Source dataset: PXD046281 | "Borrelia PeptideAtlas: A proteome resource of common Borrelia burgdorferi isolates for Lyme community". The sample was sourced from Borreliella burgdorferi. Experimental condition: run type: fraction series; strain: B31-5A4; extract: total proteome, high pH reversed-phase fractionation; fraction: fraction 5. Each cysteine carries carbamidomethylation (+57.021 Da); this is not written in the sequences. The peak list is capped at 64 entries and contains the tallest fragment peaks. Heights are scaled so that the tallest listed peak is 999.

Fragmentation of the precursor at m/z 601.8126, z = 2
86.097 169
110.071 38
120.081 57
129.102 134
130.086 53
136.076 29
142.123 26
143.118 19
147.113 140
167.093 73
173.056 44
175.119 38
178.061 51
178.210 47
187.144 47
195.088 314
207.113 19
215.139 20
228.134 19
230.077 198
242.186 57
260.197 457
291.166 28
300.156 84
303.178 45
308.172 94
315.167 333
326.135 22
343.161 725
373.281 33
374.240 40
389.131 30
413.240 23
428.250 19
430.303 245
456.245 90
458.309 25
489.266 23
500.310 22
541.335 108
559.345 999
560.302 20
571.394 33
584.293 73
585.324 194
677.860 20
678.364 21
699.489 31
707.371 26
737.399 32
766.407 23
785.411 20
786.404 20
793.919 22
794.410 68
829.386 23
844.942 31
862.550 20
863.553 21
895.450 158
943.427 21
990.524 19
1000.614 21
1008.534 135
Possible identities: {"KIN(+0.98)IN(+0.98)EN(+0.98)NIK": 0.80, "KIN(+0.98)IN(+0.98)ENN(+0.98)IK": 0.10}
Measured neutral mass: 1201.611 Da
Peak annotations under the best match: 86.10 is Imm-L/I; 129.10 is y1-H2O+; 130.09 is y1-NH3+; 147.11 is y1+; 242.19 is b2+; 260.20 is y2+; 374.24 is y3+; 489.27 is y4+; 585.32 is b5+; 829.39 is b7+